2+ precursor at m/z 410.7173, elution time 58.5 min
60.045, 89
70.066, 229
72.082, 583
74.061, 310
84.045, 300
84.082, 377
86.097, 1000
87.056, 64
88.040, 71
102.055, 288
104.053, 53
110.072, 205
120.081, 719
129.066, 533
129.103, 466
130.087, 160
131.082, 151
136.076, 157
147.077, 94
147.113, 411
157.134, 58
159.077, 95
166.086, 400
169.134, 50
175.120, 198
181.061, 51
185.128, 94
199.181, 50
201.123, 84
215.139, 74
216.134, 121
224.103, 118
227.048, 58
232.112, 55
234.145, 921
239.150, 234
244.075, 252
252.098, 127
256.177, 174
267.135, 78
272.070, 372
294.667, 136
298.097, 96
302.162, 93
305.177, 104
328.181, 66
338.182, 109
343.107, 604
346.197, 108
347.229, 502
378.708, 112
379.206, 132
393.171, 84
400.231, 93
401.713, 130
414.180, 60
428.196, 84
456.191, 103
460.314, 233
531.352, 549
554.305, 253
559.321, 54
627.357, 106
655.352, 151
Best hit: EC[Carbamidomethyl]ALISK (99%)
Modifications: carbamidomethylation on C2
Molecular formula: C34H61N9O12S
Residues whose order the peaks leave open: none
Identified fragments: y1 147.11, y2 234.15, y3 347.23, y4 460.31, y5 531.35, y6^2 346.20, y1-H2O 129.10, y1-NH3 130.09, y2-H2O 216.13, b2-H2O 272.07, b3-H2O 343.11, b4-H2O 456.19, a1 102.06, precursor-H2O^2 401.71, immonium S 60.05, immonium E-H2O 84.05, immonium K-NH3 84.08, immonium L/I 86.10

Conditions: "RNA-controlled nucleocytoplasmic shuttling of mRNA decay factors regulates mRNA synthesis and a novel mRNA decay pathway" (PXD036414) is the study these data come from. The sample was obtained from Saccharomyces cerevisiae. The sample: treatment: anti-FLAG pull-down (bait Xrn1-FLAG); extract: SDS-PAGE in-gel tryptic digest. The digestion used trypsin. Recorded with HCD fragmentation (instrument: Q Exactive).